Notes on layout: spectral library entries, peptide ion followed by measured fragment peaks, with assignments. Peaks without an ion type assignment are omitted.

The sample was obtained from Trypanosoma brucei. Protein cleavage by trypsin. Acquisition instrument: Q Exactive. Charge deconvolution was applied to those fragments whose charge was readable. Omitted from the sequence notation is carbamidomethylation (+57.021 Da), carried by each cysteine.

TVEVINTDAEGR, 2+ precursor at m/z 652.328
102.056:71 E immonium;
158.093:47 y1-NH3;
173.129:999 a2;
175.120:154 y1;
183.113:104 b2-H2O;
201.124:707 b2;
229.118:122 VE internal;
232.141:144 y2;
312.157:37 b3-H2O;
330.166:509 b3;
401.239:39 a4;
429.238:128 b4;
432.222:247 y4;
547.249:102 y5;
648.296:195 y6;
745.313:113 y7-NH3;
762.338:643 y7;
875.423:694 y8;
974.493:386 y9;
1085.533:45 y10-H2O;
1086.514:54 y10-NH3;
1103.534:626 y10
Conf.: almost certain, 99%

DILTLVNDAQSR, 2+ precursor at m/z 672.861
175.119:167 y1;
187.144:152 LT-CO internal;
197.129:115 LT-H2O internal;
201.124:793 a2;
215.139:205 LT internal;
229.118:630 b2;
262.151:73 y2;
342.202:157 b3;
425.241:366 b4-H2O;
443.251:160 b4;
461.247:296 y4;
538.323:107 b5-H2O;
576.275:162 y5;
690.317:709 y6;
789.386:999 y7;
902.471:579 y8;
1003.519:734 y9;
1116.601:178 y10
Conf.: almost certain, 99%